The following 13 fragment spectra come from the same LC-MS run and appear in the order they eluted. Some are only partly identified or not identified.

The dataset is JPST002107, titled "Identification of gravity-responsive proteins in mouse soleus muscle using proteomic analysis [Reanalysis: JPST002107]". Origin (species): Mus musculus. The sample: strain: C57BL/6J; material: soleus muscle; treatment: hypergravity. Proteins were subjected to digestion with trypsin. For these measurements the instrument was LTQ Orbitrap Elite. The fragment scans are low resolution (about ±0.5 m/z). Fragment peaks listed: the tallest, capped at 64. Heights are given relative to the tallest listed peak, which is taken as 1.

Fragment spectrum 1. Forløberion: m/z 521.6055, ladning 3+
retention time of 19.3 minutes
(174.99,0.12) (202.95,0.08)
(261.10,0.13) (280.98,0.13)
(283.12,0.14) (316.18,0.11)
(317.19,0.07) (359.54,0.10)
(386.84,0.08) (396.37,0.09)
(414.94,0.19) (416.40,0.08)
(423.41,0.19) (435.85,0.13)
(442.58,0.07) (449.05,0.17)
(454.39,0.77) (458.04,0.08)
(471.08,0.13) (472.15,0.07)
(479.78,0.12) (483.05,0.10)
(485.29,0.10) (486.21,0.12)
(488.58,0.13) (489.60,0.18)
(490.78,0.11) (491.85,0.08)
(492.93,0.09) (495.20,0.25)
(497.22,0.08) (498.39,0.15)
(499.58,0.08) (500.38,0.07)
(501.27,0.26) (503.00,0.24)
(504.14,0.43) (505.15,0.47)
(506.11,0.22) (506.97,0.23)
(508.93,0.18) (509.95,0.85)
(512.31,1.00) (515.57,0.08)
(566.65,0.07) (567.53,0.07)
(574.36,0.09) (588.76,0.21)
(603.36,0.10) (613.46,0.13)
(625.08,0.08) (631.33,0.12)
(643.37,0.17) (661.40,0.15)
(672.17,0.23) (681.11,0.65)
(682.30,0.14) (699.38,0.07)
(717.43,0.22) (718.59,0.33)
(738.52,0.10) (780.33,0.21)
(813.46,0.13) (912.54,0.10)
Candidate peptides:
#1 SDGKISEQSDAK(cam)LK [35%]
#2 SDGKISEQSDAKLK(cam) [20%]
#3 SDGKISEQSD(cam)AKLK [10%]
Annotated peaks (top candidate): 359.54 -> b7++ | 423.41 -> b8++ | 454.39 -> y12+++ | 458.04 -> b9-H2O++ | 488.58 -> y8++ | 492.93 -> y13+++ | 498.39 -> y4-H2O | 501.27 -> b5 | 588.76 -> y10++ | 613.46 -> y5-H2O | 631.33 -> y5 | 681.11 -> y12++ | 699.38 -> b7-H2O | 717.43 -> b7 | 718.59 -> y6 | 738.52 -> y13++

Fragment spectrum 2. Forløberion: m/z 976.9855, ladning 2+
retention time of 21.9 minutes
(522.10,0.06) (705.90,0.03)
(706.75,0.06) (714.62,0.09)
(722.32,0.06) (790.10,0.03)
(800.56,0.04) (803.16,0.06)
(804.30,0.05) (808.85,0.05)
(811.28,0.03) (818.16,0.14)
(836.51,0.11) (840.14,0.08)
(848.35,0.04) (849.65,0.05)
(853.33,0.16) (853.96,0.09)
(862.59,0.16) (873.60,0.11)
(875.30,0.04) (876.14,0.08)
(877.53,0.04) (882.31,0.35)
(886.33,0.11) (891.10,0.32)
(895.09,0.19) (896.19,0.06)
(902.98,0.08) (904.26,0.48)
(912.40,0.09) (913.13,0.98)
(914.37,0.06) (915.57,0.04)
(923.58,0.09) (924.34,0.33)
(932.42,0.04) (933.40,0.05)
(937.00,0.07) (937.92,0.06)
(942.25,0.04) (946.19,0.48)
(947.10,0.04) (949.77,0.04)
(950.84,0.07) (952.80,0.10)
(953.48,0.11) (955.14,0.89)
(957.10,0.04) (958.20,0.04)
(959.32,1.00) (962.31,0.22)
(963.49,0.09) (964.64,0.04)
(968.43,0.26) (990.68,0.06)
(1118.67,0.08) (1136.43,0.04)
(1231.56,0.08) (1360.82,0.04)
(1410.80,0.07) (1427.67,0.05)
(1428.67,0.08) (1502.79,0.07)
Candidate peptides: unassigned

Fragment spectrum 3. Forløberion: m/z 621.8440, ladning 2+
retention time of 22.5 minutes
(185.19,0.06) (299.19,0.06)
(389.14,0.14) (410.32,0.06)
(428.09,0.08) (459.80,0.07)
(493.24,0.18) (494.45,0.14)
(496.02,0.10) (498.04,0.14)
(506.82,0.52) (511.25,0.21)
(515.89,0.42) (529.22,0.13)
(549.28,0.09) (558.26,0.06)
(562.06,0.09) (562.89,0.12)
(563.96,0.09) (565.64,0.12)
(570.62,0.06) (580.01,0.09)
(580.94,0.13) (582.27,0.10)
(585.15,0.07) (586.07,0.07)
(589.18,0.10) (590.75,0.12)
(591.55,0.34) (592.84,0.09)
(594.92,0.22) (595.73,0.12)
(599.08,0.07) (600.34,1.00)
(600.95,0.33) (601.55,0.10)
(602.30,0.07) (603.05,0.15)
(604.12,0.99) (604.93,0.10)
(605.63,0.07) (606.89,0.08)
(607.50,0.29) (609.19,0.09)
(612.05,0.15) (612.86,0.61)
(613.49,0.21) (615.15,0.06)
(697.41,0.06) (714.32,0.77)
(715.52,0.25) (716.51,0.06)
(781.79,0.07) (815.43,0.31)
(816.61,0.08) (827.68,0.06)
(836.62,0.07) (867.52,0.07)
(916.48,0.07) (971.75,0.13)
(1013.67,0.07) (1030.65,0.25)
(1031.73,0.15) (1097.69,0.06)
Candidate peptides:
#1 LVGGTTPGK(carb)GGQK [85%]
Mods: carbamylation on K9 | Precursor mass error: +0.5 ppm | Bond coverage: 5 of 12
Annotated peaks: 185.19 -> a2 | 299.19 -> a4 | 389.14 -> y4 | 410.32 -> b5-H2O | 428.09 -> b5 | 506.82 -> y11-H2O++ | 511.25 -> b6-H2O | 515.89 -> y11++ | 529.22 -> b6 | 612.86 -> precursor-H2O++ | 697.41 -> y7-NH3 | 714.32 -> y7 | 715.52 -> y7 M+1 | 815.43 -> y8 | 816.61 -> y8 M+1 | 916.48 -> y9

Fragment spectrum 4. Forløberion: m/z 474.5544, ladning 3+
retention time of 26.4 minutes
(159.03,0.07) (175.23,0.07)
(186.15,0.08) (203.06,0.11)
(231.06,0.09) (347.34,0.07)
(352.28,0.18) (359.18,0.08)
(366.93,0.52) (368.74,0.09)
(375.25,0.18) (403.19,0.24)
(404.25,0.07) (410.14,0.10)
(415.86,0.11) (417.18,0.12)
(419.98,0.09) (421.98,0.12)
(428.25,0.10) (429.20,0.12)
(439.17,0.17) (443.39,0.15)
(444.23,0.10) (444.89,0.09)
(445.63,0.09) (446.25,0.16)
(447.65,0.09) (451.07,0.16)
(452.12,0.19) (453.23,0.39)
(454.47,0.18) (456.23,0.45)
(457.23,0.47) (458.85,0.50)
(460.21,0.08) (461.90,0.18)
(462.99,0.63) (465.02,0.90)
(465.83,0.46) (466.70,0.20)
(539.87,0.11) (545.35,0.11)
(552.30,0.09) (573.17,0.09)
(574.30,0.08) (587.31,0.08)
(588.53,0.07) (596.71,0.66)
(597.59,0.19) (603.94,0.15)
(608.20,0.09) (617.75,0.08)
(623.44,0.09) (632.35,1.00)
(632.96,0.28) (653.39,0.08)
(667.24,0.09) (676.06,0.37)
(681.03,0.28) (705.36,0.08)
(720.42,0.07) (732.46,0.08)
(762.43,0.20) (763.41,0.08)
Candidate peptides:
#1 ASGQEMN(deam)GKNWAK [65%]
#2 ASGQEMNGKN(deam)WAK [25%]
#3 ASGQ(deam)EMNGKNWAK [5%]
Annotated peaks (top candidate): 352.28 -> y6++ | 539.87 -> y9++ | 587.31 -> b6-NH3 | 603.94 -> y10++ | 632.35 -> y11++ | 676.06 -> y12++

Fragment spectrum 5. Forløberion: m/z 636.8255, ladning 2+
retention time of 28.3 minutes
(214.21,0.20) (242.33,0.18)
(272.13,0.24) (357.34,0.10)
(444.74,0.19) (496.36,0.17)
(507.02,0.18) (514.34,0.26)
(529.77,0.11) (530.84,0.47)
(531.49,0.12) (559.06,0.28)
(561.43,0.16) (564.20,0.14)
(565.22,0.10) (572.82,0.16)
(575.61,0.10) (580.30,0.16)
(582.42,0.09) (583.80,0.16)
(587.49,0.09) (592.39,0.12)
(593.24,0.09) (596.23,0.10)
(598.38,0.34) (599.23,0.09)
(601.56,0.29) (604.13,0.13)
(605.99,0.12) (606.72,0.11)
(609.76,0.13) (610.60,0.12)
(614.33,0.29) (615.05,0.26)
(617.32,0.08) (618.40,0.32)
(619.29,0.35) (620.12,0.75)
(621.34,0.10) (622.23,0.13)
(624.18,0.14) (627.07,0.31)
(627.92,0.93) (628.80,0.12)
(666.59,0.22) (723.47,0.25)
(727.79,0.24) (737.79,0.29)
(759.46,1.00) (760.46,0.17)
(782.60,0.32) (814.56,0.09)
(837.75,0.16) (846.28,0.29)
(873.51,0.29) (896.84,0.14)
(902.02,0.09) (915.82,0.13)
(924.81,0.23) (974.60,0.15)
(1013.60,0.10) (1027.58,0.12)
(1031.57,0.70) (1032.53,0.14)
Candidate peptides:
#1 DGNINIDD(cam)LVK [45%]
#2 DGNINID(cam)DLVK [10%]
Annotated peaks (top candidate): 514.34 -> b5 or y4-NH3 | 531.49 -> y4 | 627.92 -> precursor-H2O++ | 759.46 -> y6 | 760.46 -> y6 M+1 | 873.51 -> y7 | 1027.58 -> b9

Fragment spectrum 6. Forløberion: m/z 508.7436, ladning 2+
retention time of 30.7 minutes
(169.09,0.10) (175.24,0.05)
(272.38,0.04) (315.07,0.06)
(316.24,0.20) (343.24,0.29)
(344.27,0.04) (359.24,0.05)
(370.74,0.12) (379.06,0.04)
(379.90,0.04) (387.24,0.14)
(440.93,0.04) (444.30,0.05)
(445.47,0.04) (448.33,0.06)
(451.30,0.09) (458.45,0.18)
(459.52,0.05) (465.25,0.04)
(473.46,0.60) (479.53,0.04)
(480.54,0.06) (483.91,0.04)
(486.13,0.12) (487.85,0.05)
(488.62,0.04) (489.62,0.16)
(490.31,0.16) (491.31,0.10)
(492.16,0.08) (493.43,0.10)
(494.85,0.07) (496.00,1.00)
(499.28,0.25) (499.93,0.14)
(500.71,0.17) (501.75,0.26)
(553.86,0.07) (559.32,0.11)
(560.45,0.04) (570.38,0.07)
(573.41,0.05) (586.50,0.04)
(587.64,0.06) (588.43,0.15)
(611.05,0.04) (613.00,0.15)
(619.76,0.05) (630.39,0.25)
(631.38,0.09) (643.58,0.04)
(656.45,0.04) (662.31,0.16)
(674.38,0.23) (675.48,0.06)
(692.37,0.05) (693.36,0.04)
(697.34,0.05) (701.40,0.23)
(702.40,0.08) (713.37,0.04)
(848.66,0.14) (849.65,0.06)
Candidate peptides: unassigned

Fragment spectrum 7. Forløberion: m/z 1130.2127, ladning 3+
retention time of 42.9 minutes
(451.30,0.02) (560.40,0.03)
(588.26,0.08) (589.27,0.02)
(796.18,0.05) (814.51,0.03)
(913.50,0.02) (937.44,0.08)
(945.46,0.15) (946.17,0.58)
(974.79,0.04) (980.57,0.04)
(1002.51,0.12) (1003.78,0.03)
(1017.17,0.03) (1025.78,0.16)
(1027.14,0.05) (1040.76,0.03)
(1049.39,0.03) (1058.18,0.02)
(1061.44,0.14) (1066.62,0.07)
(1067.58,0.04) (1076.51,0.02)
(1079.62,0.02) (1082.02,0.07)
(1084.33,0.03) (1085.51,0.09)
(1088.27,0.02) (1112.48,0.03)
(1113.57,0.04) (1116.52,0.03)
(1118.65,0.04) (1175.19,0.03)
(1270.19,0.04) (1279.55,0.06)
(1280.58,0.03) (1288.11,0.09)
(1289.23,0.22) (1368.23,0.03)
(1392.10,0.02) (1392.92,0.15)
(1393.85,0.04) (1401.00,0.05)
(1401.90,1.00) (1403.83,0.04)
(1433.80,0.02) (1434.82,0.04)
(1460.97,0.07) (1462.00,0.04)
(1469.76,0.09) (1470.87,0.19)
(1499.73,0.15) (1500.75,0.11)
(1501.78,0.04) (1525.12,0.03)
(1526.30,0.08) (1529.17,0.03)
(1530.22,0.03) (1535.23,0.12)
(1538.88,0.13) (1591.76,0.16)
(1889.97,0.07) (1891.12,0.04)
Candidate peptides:
#1 HALEHPEPESEQN(deam)GLERPGSGRETPQPIPAQ [70%]
#2 HALEHPEPESEQ(deam)NGLERPGSGRETPQPIPAQ [5%]
Annotated peaks (top candidate): 451.30 -> b4 | 588.26 -> b5 | 589.27 -> b5 M+1 | 814.51 -> b7 | 945.46 -> y18++ | 980.57 -> y9 | 1025.78 -> b28+++ | 1175.19 -> y22++ | 1288.11 -> y24++ | 1434.82 -> y14 | 1469.76 -> y27++ | 1499.73 -> b13 | 1500.75 -> b13 M+1 | 1889.97 -> y18 | 1891.12 -> y18 M+1

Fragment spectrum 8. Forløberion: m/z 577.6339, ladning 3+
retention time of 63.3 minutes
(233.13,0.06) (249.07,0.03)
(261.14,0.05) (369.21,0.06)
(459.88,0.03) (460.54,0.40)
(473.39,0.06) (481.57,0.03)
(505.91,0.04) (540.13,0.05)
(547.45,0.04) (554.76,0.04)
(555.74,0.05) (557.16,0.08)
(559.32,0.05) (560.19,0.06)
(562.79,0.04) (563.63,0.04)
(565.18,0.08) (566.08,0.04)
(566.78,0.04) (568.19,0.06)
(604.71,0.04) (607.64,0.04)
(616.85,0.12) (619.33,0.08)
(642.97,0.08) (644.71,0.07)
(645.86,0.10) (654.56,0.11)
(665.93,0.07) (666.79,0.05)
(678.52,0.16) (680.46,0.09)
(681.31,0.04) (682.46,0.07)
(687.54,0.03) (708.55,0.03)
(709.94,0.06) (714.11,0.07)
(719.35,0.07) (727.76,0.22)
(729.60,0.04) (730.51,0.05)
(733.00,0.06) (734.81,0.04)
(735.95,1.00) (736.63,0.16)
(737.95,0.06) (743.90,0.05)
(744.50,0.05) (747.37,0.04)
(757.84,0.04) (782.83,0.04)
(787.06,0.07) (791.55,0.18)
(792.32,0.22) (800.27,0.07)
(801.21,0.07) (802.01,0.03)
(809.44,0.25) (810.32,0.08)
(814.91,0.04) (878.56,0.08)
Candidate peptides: no peptide assigned

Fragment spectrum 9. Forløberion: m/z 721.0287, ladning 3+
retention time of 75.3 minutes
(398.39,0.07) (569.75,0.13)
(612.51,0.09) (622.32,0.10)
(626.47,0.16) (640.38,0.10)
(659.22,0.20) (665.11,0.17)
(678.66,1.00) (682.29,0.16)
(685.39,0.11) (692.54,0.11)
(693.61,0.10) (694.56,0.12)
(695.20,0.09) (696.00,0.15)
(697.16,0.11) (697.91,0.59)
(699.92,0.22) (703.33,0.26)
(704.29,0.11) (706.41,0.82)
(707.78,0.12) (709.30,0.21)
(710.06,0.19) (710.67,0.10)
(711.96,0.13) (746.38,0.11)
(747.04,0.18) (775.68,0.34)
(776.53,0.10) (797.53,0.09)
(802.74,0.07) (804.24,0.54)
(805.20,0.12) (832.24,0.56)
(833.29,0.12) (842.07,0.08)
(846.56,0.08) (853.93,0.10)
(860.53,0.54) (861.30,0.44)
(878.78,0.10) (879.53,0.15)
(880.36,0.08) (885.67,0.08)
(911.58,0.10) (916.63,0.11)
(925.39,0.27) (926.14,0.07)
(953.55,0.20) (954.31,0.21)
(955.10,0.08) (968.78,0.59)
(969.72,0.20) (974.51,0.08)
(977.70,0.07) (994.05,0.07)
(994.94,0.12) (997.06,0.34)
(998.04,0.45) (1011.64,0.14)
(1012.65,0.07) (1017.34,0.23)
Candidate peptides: unknown

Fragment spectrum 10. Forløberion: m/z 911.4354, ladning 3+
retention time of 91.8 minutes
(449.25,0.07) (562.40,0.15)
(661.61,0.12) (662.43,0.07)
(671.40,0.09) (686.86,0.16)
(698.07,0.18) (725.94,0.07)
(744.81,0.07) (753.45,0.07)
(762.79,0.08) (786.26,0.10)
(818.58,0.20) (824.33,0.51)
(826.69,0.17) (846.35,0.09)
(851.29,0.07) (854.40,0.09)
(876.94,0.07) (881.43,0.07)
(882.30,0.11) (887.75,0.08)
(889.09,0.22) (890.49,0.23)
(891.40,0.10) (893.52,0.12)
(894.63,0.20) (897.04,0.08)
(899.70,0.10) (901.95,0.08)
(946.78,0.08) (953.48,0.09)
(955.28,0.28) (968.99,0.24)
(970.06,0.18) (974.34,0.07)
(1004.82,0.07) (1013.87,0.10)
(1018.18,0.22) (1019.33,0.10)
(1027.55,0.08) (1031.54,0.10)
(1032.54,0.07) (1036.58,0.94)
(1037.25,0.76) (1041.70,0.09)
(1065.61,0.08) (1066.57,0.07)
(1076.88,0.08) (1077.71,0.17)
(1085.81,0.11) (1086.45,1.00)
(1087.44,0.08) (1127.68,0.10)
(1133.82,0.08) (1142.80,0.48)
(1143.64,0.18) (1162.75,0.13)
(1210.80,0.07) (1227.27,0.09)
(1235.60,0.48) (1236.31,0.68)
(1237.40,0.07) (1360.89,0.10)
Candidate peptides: no peptide assigned

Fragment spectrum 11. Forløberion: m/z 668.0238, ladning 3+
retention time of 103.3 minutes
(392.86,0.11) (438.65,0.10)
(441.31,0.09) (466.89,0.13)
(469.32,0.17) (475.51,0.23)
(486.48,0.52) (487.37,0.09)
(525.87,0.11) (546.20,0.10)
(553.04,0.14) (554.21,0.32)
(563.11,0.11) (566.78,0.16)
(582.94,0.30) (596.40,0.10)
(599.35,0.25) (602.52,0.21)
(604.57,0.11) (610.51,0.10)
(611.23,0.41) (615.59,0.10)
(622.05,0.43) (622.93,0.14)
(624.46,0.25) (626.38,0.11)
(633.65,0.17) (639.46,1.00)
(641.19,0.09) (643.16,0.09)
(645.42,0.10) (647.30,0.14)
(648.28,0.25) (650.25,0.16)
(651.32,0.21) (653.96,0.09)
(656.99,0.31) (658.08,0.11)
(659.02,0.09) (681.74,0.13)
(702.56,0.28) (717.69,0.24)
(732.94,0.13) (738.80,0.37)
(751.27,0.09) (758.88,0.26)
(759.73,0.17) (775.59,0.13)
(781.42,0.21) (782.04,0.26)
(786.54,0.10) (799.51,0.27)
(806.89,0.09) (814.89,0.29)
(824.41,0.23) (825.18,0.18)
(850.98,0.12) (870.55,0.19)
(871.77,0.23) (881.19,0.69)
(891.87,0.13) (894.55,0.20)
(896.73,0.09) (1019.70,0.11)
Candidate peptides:
#1 ITPFEEK(carb)MIAEAIPELK [60%]
#2 (carb)-ITPFEEKMIAEAIPELK [20%]
Annotated peaks (top candidate): 441.31 -> b4-H2O | 486.48 -> y4 | 487.37 -> y4 M+1 | 599.35 -> y5 | 602.52 -> b10++ | 702.56 -> b12++ | 799.51 -> y7 | 870.55 -> y8 or b7-H2O | 894.55 -> y15++ | 1019.70 -> b8

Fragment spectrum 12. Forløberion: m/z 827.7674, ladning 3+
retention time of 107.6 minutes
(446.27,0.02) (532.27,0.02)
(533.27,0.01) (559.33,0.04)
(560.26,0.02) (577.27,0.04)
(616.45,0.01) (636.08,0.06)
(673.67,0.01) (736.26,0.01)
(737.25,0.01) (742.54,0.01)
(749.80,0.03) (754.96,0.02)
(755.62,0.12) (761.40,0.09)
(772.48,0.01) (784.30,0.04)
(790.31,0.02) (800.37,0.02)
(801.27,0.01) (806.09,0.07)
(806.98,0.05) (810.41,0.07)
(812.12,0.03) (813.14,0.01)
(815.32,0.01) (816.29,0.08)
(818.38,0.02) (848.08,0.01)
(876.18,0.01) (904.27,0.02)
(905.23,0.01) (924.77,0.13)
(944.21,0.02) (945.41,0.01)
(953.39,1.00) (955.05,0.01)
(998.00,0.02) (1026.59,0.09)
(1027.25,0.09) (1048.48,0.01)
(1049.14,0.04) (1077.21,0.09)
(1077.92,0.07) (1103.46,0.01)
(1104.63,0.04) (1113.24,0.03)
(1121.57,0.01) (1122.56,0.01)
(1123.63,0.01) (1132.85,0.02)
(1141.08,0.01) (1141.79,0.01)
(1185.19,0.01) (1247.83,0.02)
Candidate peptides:
#1 LSQTFPNADFAEITKLATD(cam)LTK [30%]
Annotated peaks: 559.33 -> b5-H2O | 560.26 -> b5-H2O M+1 | 577.27 -> b5 | 761.40 -> y20+++ | 800.37 -> y7-H2O | 801.27 -> y7-H2O M+1 | 812.12 -> y14++ | 924.77 -> b17++ | 953.39 -> y17++ | 1026.59 -> y18++ | 1077.21 -> y19++ | 1104.63 -> b10-NH3

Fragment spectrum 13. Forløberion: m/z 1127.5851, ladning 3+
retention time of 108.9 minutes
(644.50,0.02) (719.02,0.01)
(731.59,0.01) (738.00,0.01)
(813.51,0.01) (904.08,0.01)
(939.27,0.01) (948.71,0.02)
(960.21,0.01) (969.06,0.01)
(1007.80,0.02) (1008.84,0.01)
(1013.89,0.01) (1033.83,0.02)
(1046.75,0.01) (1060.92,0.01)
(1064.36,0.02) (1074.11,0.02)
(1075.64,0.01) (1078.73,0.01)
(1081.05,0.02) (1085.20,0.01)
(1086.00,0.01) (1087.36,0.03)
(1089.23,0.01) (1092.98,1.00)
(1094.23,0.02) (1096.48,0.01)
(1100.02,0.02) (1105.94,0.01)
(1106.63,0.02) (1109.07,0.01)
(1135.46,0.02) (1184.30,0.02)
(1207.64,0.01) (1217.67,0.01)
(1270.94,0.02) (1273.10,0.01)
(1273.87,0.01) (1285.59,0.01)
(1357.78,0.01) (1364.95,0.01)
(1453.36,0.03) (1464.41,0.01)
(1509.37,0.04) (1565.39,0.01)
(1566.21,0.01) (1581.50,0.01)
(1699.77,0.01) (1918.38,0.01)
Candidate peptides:
#1 LGGGMPGLGQGPPTDAPAVDTAE(cam)QVYISSLALLK [10%]
#2 LGGGMPGLGQGPPTDAPAVD(cam)TAEQVYISSLALLK [10%]
#3 (cam)-LGGGMPGLGQGPPTDAPAVDTAEQVYISSLALLK [5%]
Annotated peaks (top candidate): 1007.80 -> y9 | 1008.84 -> y9 M+1 | 1081.05 -> y20++